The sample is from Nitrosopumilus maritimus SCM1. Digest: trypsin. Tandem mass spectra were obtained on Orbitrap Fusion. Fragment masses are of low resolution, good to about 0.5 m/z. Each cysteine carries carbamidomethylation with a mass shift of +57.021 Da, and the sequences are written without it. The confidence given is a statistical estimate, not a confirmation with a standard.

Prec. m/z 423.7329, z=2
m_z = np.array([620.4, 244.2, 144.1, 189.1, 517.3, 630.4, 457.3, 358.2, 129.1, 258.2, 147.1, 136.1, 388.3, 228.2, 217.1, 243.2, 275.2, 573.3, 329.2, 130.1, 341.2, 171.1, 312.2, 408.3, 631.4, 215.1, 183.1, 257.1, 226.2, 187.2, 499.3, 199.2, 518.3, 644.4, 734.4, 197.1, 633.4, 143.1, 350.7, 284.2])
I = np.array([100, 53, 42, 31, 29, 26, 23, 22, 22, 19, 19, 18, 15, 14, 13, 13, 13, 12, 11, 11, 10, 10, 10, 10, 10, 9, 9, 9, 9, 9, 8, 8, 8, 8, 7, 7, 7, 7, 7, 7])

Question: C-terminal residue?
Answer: Lysine, K.

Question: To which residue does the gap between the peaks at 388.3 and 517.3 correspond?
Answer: The residue matching the gap of 129.0 is glutamate (E), residue mass 129.0.

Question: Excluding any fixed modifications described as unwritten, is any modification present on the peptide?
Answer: No, none.

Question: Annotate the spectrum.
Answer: 147.1 -> y1 +K | 275.2 -> y2 +Q | 388.3 -> y3 +I | 517.3 -> y4 +E | 630.4 -> y5 +I | 217.1 -> b2 +DT | 129.1 -> y1-H2O | 257.1 -> y2-H2O | 258.2 -> y2-NH3 | 499.3 -> y4-H2O | 199.2 -> b2-H2O | 312.2 -> b3-H2O | 189.1 -> a2 | 518.3 -> y4 M+1 | 631.4 -> y5 M+1

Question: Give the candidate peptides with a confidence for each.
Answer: DTIEIQK (secure, 99%)

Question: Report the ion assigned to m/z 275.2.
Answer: What appears at m/z 275.2 is y2, namely the last 2 residues (QK), charge 1+.

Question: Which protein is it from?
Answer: Adenine phosphoribosyltransferase (apt, A9A3N4), residues 99 to 105.

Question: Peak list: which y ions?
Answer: y1, y2, y3, y4 and y5.